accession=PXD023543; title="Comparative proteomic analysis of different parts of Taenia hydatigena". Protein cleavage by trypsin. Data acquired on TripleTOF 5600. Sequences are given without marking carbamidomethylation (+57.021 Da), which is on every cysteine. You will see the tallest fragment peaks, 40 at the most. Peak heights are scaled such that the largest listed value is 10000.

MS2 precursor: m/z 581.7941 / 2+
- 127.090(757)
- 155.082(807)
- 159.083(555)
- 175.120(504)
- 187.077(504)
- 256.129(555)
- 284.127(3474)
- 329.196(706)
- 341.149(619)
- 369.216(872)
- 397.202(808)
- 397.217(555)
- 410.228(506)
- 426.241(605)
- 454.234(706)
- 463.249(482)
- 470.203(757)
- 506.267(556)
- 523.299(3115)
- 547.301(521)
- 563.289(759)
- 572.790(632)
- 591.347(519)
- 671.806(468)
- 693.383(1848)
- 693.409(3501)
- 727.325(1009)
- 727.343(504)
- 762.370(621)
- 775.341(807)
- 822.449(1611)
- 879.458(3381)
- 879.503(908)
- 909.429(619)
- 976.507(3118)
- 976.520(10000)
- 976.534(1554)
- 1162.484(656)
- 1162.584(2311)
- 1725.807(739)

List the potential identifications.
GEPGEIGPPGPR
How sure: secure, 99%

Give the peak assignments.
155.082 [int PG]; 175.120 [y1]; 256.129 [a3]; 284.127 [b3]; 329.196 [y3]; 341.149 [b4]; 426.241 [y4]; 454.234 [int PGEIG]; 506.267 [y5-NH3]; 523.299 [y5]; 563.289 [y6-NH3]; 572.790 [precursor-H2O²⁺]; 693.409 [y7]; 822.449 [y8]; 879.458 [y9]; 976.520 [y10]; 1162.584 [precursor]

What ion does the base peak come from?
m/z 976.520 is labelled y10, which refers to the last 10 residues (PGEIGPPGPR), charge 1+.

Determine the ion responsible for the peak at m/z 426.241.
Peak at m/z 426.241, assigned y4: the last 4 residues (PGPR), charge 1+.

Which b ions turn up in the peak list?
b3 and b4.

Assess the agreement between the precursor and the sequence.
m/z (calc) = 581.7962; error = -3.6 ppm.